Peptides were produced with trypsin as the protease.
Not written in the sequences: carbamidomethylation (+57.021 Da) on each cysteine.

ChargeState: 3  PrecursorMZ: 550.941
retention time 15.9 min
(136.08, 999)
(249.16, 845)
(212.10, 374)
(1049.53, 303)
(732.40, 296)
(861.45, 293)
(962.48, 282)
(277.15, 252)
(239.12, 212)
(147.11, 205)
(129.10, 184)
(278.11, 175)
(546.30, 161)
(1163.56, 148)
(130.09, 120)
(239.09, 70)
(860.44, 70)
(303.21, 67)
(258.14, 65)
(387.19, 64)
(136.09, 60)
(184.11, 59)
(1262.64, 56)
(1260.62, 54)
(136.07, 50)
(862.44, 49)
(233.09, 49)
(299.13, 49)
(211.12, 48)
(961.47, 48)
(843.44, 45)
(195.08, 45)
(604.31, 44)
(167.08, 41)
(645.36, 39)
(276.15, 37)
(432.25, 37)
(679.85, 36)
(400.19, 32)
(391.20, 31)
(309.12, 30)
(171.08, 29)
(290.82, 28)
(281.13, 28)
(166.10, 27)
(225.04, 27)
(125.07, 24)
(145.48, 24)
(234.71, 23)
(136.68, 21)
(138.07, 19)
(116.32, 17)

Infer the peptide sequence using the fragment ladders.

Given a precursor m/z of 550.941 and a charge of 3+, the neutral mass equals 1649.801 Da.

Series: y; read from: C-terminus; start: water plus a proton (19.018):
y1 147.11: +128.09 = K
y2 303.21: +156.10 = R
y3 432.25: +129.04 = E
y4 546.30: +114.05 = N
y5 645.36: +99.06 = V
y6 732.40: +87.04 = S
y7 861.45: +129.05 = E
y9 1049.53: +188.08 = possibly G + M, or S + T (order not shown)
y10 1163.56: +114.03 = N
y11 1260.62: +97.06 = P
Spacing between the final y ion and MH+: 390.19 = a stretch of undetermined residues

b series (read from the N-terminus; start 1.007, a proton):
b2 277.15: +276.14 = possibly L/I + Y (order not shown)
b3 391.20: +114.05 = N

That gives <276.14>NPN<188.08>ESVNERK; these steps do not settle the rest.

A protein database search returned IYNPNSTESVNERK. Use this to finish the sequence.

276.14 Da is IY, whose residues add up to 276.147.
188.08 Da is ST, whose residues add up to 188.080.
Its calculated mass is 1649.801 Da, and the precursor gives 1649.801.

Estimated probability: 0.99
Peak labels: y1 at 147.11, y2 at 303.21, y3 at 432.25, y4 at 546.30, y5 at 645.36, y6 at 732.40, y7 at 861.45, y8 at 962.48, y9 at 1049.53, y10 at 1163.56, y11 at 1260.62, b2 at 277.15, b3 at 391.20, y1-H2O at 129.10, y1-NH3 at 130.09, y7-H2O at 843.44, a2 at 249.16, internal NP-CO at 184.11, internal NP at 212.10, internal YN at 278.11, internal PNS at 299.13, internal NER at 400.19, immonium Y at 136.08